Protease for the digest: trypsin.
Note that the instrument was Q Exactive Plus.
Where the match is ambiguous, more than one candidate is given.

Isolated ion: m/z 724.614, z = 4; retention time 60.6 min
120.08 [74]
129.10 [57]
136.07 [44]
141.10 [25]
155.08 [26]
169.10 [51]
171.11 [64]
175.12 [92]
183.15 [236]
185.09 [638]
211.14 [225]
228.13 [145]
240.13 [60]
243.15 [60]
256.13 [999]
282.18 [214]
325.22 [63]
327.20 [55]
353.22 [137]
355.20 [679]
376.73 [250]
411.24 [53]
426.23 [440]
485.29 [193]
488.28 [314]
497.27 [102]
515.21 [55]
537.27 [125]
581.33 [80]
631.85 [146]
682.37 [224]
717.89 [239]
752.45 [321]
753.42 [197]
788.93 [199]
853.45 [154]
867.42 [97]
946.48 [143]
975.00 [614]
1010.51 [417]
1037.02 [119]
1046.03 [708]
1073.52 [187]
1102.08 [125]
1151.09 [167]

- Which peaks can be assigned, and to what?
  [(175.12, "y1"), (485.29, "y4"), (243.15, "y4^2"), (752.45, "y7"), (376.73, "y7^2"), (1073.52, "y10"), (537.27, "y10^2"), (185.09, "b2"), (256.13, "b3"), (355.20, "b4"), (426.23, "b5"), (497.27, "b6"), (411.24, "y8-H3PO4^2"), (488.28, "y10-H3PO4^2"), (581.33, "y12-H3PO4^2"), (631.85, "y13-H3PO4^2"), (682.37, "y14-H3PO4^2"), (717.89, "y15-H3PO4^2"), (753.42, "y16-H3PO4^2"), (788.93, "y17-H3PO4^2"), (853.45, "y18-H3PO4^2"), (946.48, "y20-H3PO4^2"), (975.00, "y21-H3PO4^2"), (1010.51, "y22-H3PO4^2"), (1046.03, "y23-H3PO4^2"), (1151.09, "y25-H3PO4^2"), (228.13, "a3"), (327.20, "a4"), (141.10, "AP-CO internal"), (155.08, "PG internal"), (169.10, "AP internal"), (171.11, "AV internal"), (183.15, "PL-CO internal"), (211.14, "PL internal"), (240.13, "AAP internal"), (282.18, "APL internal"), (353.22, "AAPL internal")]

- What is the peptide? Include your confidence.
  - (+42.01)-AAAVAAPLAAGGEEAAATTSVPGS(+79.97)PGLPGRR: 99%

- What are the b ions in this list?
  b2, b3, b4, b5 and b6.

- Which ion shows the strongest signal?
  Ion b3 is the peak at m/z 256.13: the first 3 residues (AAA), charge 1+.